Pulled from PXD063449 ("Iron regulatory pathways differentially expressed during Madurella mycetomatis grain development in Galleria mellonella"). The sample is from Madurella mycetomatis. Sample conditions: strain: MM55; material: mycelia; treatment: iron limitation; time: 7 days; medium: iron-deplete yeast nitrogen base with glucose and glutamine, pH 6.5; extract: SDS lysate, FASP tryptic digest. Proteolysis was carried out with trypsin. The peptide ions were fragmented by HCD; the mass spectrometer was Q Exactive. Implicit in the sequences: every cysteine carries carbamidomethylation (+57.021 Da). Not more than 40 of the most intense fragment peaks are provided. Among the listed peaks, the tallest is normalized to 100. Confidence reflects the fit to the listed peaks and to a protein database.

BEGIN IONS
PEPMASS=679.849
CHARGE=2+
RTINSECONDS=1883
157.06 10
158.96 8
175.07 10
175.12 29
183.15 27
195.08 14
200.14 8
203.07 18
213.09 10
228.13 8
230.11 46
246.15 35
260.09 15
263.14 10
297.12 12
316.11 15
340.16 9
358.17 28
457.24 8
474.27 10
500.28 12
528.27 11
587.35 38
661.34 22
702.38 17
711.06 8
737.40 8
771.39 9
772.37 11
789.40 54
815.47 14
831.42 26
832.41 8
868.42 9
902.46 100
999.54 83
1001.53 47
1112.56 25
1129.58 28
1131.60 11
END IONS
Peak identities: 175.12 is y(1) | 246.15 is y(2) | 474.27 is y(4) | 587.35 is y(5) | 702.38 is y(6) | 831.42 is y(7) | 902.46 is y(8) | 1001.53 is y(9) | 1129.58 is y(10) | 230.11 is b(2) | 358.17 is b(3) | 457.24 is b(4) | 528.27 is b(5) | 1112.56 is y(10)-NH3 | 213.09 is b(2)-NH3 | 340.16 is b(3)-H2O | 868.42 is b(8)-NH3 | 200.14 is QV-CO internal | 228.13 is QV internal | 316.11 is AED internal
Potential peptides:
#1 TQQVAEDLVEAR	firm, 99%
Modifications: none | Explained intensity: 58% | Cleavages seen: 9 of 11 | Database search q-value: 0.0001